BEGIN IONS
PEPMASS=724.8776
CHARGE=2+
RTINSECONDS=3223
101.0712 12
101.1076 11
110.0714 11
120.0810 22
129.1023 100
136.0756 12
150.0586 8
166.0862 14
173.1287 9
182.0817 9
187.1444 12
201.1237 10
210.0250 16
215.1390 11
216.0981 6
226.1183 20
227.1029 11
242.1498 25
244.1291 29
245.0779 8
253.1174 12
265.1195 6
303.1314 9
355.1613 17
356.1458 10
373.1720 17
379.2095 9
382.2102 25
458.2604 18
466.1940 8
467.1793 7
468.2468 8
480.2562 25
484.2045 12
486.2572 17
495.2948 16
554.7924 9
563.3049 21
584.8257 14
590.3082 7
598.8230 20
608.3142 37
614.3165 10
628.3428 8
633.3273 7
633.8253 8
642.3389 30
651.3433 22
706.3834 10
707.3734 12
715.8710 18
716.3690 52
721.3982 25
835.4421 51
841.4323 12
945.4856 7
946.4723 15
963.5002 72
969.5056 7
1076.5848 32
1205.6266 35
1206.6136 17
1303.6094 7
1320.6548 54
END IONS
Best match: KDEIQNIQRASF, probability 99%
Molecular formula: C62H101N19O21
Theoretical neutral mass: 1447.7419 Da
Intensity explained: 67%
Bonds covered: 11 of 11
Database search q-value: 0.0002
Observed mass: 1447.741 Da
Residues whose order the peaks leave open: none
Identified fragments:
101.0712 immonium Q
101.1076 a(1)
120.0810 immonium F
166.0862 y(1)
226.1183 b(2)-H2O
227.1029 b(2)-NH3
242.1498 int(IQ)
244.1291 b(2)
245.0779 int(DE)
253.1174 y(2)
355.1613 b(3)-H2O
356.1458 b(3)-NH3
373.1720 b(3)
458.2604 a(4)
468.2468 b(4)-H2O
480.2562 y(4)
486.2572 b(4)
554.7924 b(9)-NH3++
563.3049 b(9)++
590.3082 y(5)-H2O
598.8230 b(10)++
608.3142 y(5)
614.3165 b(5)
633.3273 b(11)-H2O++
633.8253 b(11)-NH3++
642.3389 b(11)++
715.8710 precursor-H2O++
716.3690 precursor-NH3++
721.3982 y(6)
835.4421 y(7)
945.4856 y(8)-H2O
946.4723 y(8)-NH3
963.5002 y(8)
969.5056 b(8)
1076.5848 y(9)
1205.6266 y(10)
1320.6548 y(11)

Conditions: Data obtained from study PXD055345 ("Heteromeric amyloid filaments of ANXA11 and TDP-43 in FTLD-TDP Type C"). Organism: Homo sapiens. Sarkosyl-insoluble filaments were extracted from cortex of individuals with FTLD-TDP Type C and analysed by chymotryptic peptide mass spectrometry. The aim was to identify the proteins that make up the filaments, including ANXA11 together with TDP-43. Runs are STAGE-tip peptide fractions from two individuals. Recorded for this sample: material: prefrontal cortex, sarkosyl-insoluble filament extract; clinical group: FTLD-TDP type C; extract: sarkosyl-insoluble, chymotrypsin digest; fraction: 2. The enzyme used for digestion was chymotrypsin. MS2 spectra: HCD, acquired on Q Exactive Plus.